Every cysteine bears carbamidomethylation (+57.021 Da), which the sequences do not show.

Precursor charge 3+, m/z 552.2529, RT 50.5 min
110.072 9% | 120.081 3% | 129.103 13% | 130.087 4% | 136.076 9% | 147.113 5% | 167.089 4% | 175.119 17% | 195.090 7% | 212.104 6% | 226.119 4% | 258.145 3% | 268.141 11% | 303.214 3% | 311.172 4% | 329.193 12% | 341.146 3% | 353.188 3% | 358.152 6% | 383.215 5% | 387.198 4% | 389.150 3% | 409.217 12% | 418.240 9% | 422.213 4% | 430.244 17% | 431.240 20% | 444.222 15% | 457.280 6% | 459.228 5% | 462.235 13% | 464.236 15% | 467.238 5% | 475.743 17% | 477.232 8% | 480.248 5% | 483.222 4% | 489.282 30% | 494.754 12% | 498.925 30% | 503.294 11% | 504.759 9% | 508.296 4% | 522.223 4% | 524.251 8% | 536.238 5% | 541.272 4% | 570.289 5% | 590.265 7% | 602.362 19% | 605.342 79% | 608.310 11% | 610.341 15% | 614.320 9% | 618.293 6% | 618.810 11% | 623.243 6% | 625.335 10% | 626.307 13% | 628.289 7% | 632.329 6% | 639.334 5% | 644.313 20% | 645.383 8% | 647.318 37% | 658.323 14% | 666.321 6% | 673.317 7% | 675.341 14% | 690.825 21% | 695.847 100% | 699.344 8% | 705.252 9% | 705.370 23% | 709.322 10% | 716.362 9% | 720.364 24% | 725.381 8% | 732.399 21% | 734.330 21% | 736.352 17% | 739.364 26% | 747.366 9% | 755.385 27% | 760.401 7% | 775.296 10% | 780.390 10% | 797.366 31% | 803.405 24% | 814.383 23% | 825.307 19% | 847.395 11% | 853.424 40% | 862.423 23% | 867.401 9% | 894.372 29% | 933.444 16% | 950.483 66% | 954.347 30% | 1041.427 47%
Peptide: GHYSEMPNELNHAR
Chance of being right: 0.99
Elemental formula: C69H103N23O23S
Mass error: +3.1 ppm
Bonds covered: 8 of 13
Species: Toxoplasma gondii
Annotation:
110.072,imm(H)
136.076,imm(Y)
175.119,y1
195.090,b2
358.152,b3
383.215,y3
467.238,y8-NH3²⁺
475.743,y8²⁺
541.272,y9²⁺
610.341,y5
705.252,b6
853.424,y7
933.444,y8-NH3
950.483,y8

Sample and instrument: Species listed for the study: Homo sapiens and Toxoplasma gondii RH. Conditions of this sample: strain: RH AP2XII-1 mAID / AP2XI-2 mAID; material: infected human foreskin fibroblast cells; genotype: AP2XII-1 and AP2XI-2 conditional double knockdown (auxin-inducible degron); treatment: indole-3-acetic acid (AP2 depletion); time: 48 h; medium: DMEM with 10% fetal bovine serum. The enzyme used for digestion was trypsin. Recorded on Q Exactive HF.